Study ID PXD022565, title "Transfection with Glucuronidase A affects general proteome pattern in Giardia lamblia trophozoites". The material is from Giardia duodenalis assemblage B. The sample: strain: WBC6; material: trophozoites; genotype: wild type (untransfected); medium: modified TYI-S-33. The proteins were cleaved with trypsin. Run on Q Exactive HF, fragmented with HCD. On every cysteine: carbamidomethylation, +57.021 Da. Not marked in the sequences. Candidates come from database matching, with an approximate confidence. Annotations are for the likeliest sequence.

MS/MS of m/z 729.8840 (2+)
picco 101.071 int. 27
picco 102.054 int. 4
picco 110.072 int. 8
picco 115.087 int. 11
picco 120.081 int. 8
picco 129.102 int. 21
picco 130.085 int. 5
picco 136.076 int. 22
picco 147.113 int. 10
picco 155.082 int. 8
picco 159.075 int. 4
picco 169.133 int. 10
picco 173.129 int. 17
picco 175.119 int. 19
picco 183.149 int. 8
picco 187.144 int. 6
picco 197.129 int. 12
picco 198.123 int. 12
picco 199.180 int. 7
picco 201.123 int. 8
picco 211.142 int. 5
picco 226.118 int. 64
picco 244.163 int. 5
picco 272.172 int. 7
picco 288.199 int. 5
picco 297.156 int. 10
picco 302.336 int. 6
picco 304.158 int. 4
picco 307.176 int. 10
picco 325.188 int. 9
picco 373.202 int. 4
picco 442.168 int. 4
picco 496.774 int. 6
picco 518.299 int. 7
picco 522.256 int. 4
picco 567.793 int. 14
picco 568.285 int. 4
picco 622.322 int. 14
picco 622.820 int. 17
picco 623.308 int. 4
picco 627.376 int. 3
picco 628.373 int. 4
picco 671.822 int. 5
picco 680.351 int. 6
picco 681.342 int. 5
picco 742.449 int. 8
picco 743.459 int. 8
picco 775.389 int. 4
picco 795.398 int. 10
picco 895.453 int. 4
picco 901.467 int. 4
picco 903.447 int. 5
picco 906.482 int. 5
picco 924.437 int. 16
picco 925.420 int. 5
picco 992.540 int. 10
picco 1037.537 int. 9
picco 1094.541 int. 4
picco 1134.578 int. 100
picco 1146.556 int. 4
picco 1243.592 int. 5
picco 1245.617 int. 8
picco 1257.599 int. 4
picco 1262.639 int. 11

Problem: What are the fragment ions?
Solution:
ion	m/z
immonium Q	101.071
immonium E	102.054
immonium Y	136.076
a2	169.133
y1	175.119
b2	197.129
internal-PQ-CO	198.123
internal-PQ	226.118
y2	304.158
b3-H2O	307.176
b3	325.188
y4	518.299
y9^2	567.793
y10-H2O^2	622.820
y10-NH3^2	623.308
y11^2	680.351
y6	795.398
y7	924.437
y8	1037.537
y9	1134.578
y10-NH3	1245.617
y10	1262.639

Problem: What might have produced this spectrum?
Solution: VPQPIENYTIER
Posterior probability: 99%